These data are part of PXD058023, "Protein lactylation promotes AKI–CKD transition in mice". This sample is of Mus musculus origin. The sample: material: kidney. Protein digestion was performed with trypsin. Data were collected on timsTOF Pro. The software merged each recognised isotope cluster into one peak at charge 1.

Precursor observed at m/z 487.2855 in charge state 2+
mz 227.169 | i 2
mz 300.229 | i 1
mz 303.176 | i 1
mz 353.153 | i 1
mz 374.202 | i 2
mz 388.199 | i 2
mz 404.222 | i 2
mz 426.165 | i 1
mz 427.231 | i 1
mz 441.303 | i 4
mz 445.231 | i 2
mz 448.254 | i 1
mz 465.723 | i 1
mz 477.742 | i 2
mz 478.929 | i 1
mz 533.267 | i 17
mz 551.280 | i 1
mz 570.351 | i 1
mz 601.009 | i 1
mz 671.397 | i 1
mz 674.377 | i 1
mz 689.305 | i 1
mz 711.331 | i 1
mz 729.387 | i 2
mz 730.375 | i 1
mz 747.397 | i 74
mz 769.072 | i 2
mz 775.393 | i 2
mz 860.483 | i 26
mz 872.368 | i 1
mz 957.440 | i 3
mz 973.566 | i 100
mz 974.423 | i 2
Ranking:
1. IIK[hydroxyisobutyryl]ETQR (90%)
Mods: hydroxyisobutyrylation on K3 | Formula: C42H76N12O14 | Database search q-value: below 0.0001 | Measured neutral mass: 972.556 Da
Peak annotations: {"303.176": "y(2)", "404.222": "y(3)", "533.267": "y(4)", "747.397": "y(5)", "374.202": "y(5)++", "860.483": "y(6)", "441.303": "b(3)", "570.351": "b(4)", "671.397": "b(5)", "729.387": "y(5)-H2O", "730.375": "y(5)-NH3", "973.566": "precursor", "445.231": "internal-K[hydroxyisobutyryl]ET"}